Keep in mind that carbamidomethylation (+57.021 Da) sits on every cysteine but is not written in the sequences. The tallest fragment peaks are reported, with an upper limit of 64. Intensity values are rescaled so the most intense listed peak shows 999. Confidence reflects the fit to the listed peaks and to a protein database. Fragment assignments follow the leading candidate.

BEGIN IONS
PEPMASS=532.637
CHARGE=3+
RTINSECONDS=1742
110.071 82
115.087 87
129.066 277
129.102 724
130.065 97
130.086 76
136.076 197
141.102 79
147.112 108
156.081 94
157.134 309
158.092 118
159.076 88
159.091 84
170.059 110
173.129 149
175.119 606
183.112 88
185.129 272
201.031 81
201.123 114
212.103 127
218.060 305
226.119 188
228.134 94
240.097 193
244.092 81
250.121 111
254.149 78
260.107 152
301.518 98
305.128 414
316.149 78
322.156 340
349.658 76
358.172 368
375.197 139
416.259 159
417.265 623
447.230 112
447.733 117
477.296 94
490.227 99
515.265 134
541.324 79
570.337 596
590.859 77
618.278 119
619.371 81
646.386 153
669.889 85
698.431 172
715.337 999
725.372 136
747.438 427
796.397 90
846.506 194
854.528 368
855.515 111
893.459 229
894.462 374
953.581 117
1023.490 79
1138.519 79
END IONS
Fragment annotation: y1 = 175.119; y6 = 570.337; y9 = 854.528; b2-H2O = 240.097; int. PAG = 226.119; y7 = 698.431; y1-NH3 = 158.092; y10 = 953.581; y10²⁺ = 477.296; int. GGI = 228.134; y14²⁺ = 669.889; y13²⁺ = 619.371; y11²⁺ = 541.324; y12²⁺ = 590.859
Peptide call: EQTGVQVGVKPAGGIR
How sure: almost certain, 99%
Molecular formula: C68H118N22O22; Share of listed intensity explained: 23%; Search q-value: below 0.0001; Neutral mass: 1594.889 Da; Order not fixed by the main ion series: E1-Q2, G8-V9, P11-I15

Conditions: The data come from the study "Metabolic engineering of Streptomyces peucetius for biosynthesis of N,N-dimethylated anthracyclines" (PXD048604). organism=Streptomyces peucetius subsp. caesius. The proteins had been digested by trypsin. For these measurements the instrument was Q Exactive HF and fragmentation was done by HCD.